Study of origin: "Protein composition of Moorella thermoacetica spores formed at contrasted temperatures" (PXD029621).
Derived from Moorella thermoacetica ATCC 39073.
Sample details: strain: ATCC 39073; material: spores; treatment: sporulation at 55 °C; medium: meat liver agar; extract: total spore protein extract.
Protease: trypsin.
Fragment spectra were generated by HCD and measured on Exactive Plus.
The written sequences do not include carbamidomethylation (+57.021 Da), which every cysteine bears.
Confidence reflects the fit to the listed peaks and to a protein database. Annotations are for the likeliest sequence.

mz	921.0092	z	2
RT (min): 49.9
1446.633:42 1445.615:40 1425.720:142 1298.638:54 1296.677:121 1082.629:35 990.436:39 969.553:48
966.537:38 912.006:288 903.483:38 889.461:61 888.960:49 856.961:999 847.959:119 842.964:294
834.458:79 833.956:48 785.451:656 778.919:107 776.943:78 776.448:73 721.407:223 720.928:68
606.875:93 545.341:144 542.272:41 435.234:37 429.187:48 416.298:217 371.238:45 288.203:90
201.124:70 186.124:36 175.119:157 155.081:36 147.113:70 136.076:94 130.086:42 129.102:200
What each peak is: 129.102 [a2], 130.086 [y1-NH3], 147.113 [y1], 416.298 [y3], 545.341 [y4], 606.875 [y10++], 720.928 [y12++], 776.448 [y13-H2O++], 776.943 [y13-NH3++], 785.451 [y13++], 833.956 [y14-H2O++], 834.458 [y14-NH3++], 842.964 [y14++], 847.959 [b15++], 912.006 [parent-H2O++], 969.553 [y8-NH3], 1082.629 [y9-NH3], 1296.677 [b12], 1425.720 [b13]
Best hit: VGDEVEIIGLRDEIRK [0.90]
Mods: none; Monoisotopic mass: 1840.0054 Da; Precursor mass error: -0.9 ppm; Bonds covered: 7 of 15